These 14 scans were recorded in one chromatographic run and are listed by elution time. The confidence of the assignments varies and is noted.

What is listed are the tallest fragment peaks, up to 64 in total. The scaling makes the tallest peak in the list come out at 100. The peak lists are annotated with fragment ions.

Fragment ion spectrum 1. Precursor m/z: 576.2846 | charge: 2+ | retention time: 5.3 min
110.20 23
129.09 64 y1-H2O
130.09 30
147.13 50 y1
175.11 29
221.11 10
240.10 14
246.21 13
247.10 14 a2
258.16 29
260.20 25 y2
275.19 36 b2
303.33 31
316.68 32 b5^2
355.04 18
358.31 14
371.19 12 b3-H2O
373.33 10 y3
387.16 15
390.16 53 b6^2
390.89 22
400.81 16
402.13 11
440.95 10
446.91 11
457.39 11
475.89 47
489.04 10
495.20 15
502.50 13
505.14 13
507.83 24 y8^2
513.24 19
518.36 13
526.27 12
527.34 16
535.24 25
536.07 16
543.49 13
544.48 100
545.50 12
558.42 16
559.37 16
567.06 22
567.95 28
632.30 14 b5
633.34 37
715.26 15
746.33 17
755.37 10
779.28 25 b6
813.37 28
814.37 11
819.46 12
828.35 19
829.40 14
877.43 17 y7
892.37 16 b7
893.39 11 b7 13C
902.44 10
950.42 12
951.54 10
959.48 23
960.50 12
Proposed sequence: HHNQDM(+15.99)IIK [almost certain, 99%]
Modified residues: oxidation on M6
Cleavages seen: 6 of 8
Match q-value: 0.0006
From protein: Ribosome maturation factor RimM (rimM, P0A7X8)
Residues: 65-73
Protein's organism: Escherichia coli
Neutral mass: 1150.555 Da
Stretches of unproven order: N3-D5

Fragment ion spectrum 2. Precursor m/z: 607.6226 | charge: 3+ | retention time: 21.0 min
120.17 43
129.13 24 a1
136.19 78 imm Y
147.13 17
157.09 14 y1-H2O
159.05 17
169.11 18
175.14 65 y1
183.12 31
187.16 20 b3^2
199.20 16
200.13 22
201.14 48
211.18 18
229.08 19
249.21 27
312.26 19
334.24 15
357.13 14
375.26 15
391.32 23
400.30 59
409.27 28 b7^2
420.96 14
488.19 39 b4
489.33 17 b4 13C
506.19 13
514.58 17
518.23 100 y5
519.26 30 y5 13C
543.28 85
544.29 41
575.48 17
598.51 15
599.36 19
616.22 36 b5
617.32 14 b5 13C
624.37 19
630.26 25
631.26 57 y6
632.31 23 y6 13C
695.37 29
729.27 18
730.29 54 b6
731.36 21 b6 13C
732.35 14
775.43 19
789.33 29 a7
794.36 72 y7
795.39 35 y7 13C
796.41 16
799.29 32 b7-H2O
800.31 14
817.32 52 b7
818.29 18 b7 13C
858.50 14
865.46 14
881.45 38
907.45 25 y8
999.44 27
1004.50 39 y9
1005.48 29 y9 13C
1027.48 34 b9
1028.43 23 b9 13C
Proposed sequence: RTDDQNSPLYIGNGDR [almost certain, 99%]
Modified residues: none
Cleavages seen: 10 of 15
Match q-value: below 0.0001
From protein: Outer membrane porin C (ompC, Q8XE41)
Residues: 219-234
Protein's organism: Escherichia coli
Neutral mass: 1819.846 Da
Stretches of unproven order: R1-D3, G12-D15

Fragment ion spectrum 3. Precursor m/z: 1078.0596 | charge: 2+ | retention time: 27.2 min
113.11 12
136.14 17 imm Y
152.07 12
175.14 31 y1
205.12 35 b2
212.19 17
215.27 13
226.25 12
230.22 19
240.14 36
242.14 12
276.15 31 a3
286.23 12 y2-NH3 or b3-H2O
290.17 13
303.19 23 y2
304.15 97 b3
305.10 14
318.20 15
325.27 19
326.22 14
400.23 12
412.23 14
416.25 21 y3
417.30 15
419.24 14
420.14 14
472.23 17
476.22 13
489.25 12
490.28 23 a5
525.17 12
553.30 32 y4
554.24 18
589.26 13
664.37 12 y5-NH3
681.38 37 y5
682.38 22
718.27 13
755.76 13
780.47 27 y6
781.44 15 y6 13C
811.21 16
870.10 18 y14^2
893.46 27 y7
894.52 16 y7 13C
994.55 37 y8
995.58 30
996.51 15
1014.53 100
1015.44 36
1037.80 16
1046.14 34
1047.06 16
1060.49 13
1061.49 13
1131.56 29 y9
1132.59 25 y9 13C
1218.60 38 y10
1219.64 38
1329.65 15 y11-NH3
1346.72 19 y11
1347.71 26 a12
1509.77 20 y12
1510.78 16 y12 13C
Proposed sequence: M(+15.99)GVITQYQSHTLVQHIQR [almost certain, 99%]
Modified residues: oxidation on M1
Cleavages seen: 15 of 17
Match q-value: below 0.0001
From protein: Glucose-1-phosphate adenylyltransferase (glgC, P0A6V3)
Residues: 69-86
Protein's organism: Escherichia coli
Neutral mass: 2154.105 Da
Stretches of unproven order: M1-G2, T5-Q6

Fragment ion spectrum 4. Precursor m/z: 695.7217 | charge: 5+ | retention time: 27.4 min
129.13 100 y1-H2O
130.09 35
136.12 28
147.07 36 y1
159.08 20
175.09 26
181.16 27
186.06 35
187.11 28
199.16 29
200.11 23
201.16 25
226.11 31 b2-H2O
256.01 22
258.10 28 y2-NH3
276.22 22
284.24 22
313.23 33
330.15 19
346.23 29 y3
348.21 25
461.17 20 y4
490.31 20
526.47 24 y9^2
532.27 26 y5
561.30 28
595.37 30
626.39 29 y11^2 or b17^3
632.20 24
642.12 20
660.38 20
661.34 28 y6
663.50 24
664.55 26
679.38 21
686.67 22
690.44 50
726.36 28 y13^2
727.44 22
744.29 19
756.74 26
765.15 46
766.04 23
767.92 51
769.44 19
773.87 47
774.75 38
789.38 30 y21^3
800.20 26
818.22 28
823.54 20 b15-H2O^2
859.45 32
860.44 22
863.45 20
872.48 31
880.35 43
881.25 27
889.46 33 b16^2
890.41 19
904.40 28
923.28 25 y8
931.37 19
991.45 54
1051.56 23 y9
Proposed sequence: ENSQEAHEAIRPSDVNVM(+15.99)AESLKDM(+15.99)EADAQK [highly likely, 90%]
Modified residues: oxidation on M18 and oxidation on M25
Cleavages seen: 10 of 30
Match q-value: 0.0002
From protein: DNA topoisomerase 1 (topA, P06612)
Residues: 359-389
Protein's organism: Escherichia coli
Neutral mass: 3473.572 Da
Stretches of unproven order: E1-I10, R11-N16, V17-M18, A19-L22, D24-M25, A29-Q30

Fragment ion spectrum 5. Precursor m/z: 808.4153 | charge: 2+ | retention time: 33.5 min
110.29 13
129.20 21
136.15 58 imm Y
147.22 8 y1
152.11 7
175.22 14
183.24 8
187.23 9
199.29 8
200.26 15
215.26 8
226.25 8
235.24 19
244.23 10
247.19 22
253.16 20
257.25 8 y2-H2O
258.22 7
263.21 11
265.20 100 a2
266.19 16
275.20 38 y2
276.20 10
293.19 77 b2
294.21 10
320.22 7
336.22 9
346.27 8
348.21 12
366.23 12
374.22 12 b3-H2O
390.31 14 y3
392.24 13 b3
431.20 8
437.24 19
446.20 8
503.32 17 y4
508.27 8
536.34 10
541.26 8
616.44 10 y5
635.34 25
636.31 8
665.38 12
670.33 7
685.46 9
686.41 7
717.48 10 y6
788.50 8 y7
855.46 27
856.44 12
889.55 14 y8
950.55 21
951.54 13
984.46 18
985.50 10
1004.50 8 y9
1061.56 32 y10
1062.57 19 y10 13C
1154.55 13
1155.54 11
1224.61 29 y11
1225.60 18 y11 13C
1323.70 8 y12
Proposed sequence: EYVYGDTATLLDKK [almost certain, 99%]
Modified residues: none
Cleavages seen: 12 of 13
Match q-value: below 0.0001
From protein: Anaerobic C4-dicarboxylate transporter DcuB (dcuB, P0ABP1)
Residues: 217-230
Protein's organism: Escherichia coli
Neutral mass: 1614.816 Da
Stretches of unproven order: E1-Y2

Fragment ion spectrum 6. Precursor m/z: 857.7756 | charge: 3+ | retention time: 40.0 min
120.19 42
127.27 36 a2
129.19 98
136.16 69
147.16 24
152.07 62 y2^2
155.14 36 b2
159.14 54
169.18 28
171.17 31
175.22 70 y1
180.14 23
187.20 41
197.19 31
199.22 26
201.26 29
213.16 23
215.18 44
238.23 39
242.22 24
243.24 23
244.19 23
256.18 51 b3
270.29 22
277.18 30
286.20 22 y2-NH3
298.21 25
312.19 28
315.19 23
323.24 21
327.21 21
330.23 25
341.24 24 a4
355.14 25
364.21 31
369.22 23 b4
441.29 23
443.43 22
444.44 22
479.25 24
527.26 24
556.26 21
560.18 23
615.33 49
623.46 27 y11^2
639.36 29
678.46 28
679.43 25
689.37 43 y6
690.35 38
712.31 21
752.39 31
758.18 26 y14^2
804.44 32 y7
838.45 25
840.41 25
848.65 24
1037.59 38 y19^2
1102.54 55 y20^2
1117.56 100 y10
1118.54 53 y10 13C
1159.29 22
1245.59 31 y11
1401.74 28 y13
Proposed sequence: GPTLEDAC(+57.02)NVLGVKPTDDATTIKR [almost certain, 99%]
Modified residues: carbamidomethylation on C8
Cleavages seen: 12 of 23
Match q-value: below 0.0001
From protein: Co-chaperone protein DjlA (djlA, Q7AHS5)
Residues: 200-223
Protein's organism: Escherichia coli
Neutral mass: 2570.305 Da
Stretches of unproven order: G1-P2, D6-V10, G12-V13, P15-D17, A19-I22

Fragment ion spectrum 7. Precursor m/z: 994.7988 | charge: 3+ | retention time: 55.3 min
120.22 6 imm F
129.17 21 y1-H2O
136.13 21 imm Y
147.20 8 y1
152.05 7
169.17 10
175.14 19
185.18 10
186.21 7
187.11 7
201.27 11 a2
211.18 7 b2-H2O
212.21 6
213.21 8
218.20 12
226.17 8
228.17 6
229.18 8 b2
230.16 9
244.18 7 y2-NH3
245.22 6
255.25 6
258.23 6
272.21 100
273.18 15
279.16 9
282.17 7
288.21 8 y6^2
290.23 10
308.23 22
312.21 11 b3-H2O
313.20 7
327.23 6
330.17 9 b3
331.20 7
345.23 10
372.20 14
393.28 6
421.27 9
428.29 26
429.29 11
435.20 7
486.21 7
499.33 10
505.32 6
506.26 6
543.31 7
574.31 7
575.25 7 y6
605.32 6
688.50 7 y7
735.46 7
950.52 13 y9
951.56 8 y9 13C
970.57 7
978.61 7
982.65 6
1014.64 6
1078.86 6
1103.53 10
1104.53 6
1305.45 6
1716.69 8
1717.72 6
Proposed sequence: DITLAM(+15.99)DC(+57.02)AASEFYKDGKYVLAGEGNK [highly likely, 90%]
Modified residues: oxidation on M6 and carbamidomethylation on C8
Cleavages seen: 6 of 26
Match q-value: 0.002
From protein: Enolase (eno, P0A6Q1)
Residues: 240-266
Protein's organism: Escherichia coli
Neutral mass: 2981.375 Da
Stretches of unproven order: D1-I2, L4-K18, Y19-V20, A22-N26

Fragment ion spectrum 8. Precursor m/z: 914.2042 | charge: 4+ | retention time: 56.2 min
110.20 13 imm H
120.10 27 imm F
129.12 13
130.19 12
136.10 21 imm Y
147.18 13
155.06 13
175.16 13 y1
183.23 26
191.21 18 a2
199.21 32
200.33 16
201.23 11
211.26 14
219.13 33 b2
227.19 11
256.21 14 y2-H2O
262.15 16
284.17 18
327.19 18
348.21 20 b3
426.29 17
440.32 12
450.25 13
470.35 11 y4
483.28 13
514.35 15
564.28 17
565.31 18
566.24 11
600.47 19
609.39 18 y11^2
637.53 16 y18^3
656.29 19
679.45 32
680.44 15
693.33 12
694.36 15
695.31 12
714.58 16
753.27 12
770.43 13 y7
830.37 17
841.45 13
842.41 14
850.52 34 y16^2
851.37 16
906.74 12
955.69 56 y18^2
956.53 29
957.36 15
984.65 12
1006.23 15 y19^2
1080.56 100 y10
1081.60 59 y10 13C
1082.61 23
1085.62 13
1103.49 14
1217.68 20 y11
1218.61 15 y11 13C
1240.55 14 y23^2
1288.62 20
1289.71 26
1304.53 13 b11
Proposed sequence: M(+15.99)AEGPFPEHYEPIETPLGTNPLHPNVVSNPVVR [highly likely, 90%]
Modified residues: oxidation on M1
Cleavages seen: 12 of 32
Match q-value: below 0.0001
From protein: Formate dehydrogenase, nitrate-inducible, major subunit (fdnG, P24183)
Residues: 841-873
Protein's organism: Escherichia coli
Neutral mass: 3652.788 Da
Stretches of unproven order: M1-A2, G4-Y10, P12-E14, P16-L17, G18-L22, P24-V26, V27-N29, P30-V32

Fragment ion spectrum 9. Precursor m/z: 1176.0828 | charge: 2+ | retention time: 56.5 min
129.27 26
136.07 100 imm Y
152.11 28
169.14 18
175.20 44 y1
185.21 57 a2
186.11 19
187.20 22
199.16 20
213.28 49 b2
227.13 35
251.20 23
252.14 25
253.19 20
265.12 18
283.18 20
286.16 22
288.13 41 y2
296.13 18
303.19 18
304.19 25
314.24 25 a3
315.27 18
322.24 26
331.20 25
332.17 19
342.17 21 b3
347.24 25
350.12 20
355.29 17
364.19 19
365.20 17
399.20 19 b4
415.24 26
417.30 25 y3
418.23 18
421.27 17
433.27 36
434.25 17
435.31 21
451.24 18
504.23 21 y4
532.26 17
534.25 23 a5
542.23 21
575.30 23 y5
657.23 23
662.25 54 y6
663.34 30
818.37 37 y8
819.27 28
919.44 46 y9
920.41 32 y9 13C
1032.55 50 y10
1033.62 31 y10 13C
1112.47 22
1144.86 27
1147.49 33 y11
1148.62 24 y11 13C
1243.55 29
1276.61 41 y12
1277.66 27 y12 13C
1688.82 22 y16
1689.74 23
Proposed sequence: IVEGYTPESVEDITGVSASEIR [almost certain, 99%]
Modified residues: none
Cleavages seen: 15 of 21
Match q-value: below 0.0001
From protein: Formate dehydrogenase H (fdhF, P07658)
Residues: 258-279
Protein's organism: Escherichia coli
Neutral mass: 2350.151 Da
Stretches of unproven order: I1-V2, Y5-T6, P7-V10, G15-V16

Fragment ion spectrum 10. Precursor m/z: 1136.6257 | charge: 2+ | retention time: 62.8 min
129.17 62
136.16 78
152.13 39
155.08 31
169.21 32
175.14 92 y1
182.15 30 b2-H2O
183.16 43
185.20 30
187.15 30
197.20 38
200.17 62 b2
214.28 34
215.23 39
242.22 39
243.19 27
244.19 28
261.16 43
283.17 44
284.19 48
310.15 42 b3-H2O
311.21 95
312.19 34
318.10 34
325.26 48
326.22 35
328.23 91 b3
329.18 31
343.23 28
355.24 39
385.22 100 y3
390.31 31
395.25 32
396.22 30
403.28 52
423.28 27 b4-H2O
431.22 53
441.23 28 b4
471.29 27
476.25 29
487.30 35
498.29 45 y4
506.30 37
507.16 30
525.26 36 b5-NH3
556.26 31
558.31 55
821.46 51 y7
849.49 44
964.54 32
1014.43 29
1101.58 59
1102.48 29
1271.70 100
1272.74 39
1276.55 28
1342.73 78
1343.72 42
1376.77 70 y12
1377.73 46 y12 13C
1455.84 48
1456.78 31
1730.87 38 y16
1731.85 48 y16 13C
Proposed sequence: QAQLTPGEAPVC(+57.02)AQPLLIPLR [highly likely, 90%]
Modified residues: carbamidomethylation on C12
Cleavages seen: 9 of 20
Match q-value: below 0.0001
From protein: DNA mismatch repair protein MutL (mutL, P23367)
Residues: 469-489
Protein's organism: Escherichia coli
Neutral mass: 2271.237 Da
Stretches of unproven order: Q1-A2, P6-A9, P10-Q14, P15-L17, P19-L20

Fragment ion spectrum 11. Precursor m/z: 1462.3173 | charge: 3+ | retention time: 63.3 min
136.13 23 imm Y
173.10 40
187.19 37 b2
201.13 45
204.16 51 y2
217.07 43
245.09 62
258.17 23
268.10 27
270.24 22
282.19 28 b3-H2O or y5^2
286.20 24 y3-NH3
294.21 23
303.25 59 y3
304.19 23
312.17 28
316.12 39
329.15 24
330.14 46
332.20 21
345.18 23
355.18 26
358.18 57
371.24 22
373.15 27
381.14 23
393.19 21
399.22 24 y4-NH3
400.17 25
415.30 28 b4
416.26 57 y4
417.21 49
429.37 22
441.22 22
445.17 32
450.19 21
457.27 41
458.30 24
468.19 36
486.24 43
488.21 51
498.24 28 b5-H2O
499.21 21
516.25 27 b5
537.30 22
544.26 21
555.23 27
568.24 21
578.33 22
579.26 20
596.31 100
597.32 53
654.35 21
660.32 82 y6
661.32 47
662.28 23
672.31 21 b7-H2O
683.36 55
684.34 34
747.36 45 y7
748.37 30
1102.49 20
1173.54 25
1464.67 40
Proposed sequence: VSIDTSSLQYENDDLM(+15.99)RPDFNNDDYAIAC(+57.02)C(+57.02)VSPM(+15.99)IVGK [about even, 60%]
Neutral mass: 4383.930 Da

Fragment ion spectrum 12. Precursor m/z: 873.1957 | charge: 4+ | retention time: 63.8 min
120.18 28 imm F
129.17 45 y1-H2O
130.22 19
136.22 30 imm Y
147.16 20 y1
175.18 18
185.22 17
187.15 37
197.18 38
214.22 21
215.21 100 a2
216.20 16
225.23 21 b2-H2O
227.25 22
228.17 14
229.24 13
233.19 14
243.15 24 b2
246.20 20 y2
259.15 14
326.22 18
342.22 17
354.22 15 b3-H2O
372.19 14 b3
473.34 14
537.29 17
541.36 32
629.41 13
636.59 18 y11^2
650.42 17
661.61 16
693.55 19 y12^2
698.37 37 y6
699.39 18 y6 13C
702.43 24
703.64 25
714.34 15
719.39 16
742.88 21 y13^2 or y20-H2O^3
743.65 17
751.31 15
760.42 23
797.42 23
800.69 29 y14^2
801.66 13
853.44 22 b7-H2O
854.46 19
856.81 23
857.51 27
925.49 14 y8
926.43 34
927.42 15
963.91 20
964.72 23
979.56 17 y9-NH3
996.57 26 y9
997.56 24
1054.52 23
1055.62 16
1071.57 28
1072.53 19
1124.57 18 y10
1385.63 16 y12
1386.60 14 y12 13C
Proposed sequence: ELEETIRPYDM(+15.99)GITLLDVNFQAARPPEEVK [almost certain, 99%]
Modified residues: oxidation on M11
Cleavages seen: 11 of 29
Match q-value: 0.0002
From protein: Protein HflK (hflK, P0ABC8)
Residues: 219-248
Protein's organism: Escherichia coli
Neutral mass: 3488.754 Da
Stretches of unproven order: E1-L2, E4-L16, D17-V18, A23-R24, P25-E28

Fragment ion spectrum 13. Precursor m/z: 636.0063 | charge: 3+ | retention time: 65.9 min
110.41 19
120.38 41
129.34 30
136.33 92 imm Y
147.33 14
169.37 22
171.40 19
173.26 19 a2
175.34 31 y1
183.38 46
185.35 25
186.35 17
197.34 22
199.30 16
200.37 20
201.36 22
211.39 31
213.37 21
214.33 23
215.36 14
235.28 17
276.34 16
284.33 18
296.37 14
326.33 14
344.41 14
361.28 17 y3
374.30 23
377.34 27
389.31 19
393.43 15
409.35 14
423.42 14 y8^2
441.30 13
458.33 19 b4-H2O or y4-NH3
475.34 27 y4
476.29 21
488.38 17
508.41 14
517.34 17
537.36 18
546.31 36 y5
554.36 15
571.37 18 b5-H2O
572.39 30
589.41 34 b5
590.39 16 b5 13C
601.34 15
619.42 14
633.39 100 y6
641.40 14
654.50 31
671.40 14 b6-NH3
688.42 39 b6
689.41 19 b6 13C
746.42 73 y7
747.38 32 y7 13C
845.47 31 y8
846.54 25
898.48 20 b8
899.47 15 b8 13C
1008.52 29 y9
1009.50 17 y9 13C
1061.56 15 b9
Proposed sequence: SLM(+15.99)QLVPIYVLSANGER [almost certain, 99%]
Modified residues: oxidation on M3
Cleavages seen: 10 of 16
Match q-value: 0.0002
From protein: Serine/threonine kinase YeaG (yeaG, P0ACY5)
Residues: 125-141
Protein's organism: Escherichia coli
Neutral mass: 1904.997 Da
Stretches of unproven order: S1-L5, P7-I8, G15-E16

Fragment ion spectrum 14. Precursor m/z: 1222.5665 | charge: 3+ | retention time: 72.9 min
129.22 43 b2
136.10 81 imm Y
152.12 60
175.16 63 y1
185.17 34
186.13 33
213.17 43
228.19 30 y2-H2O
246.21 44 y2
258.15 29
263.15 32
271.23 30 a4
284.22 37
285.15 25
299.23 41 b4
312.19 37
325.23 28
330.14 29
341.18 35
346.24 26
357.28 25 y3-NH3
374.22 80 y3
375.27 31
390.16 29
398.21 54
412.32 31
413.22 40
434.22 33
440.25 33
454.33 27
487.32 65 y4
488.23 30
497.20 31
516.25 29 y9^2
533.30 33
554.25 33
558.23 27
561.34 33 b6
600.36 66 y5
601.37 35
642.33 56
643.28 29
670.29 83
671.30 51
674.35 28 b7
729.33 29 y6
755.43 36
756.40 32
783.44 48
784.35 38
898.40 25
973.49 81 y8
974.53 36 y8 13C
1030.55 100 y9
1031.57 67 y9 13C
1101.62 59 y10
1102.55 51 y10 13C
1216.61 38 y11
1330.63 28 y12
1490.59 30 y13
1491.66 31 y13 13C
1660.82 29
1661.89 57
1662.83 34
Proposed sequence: GAGIYVLDNSGSQNTDSPDANVC(+57.02)NDAGPFELLQAR [almost certain, 98%]
Modified residues: carbamidomethylation on C23
Cleavages seen: 16 of 34
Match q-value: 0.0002
From protein: Uxu operon transcriptional regulator (uxuR, P39161)
Residues: 68-102
Protein's organism: Escherichia coli
Neutral mass: 3664.678 Da
Stretches of unproven order: G1-A2, G3-I4, Y5-V6, D8-V22, P28-F29

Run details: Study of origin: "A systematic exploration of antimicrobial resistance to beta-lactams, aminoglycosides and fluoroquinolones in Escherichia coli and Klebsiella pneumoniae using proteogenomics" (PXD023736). organism=Escherichia coli. Recorded for this sample: material: cell pellet; medium: Mueller-Hinton II broth; time: overnight culture. For digestion, trypsin was used. MS2 spectra: HCD, acquired on Orbitrap Fusion Lumos. Low-resolution MS/MS; allow 0.5 m/z on fragment masses.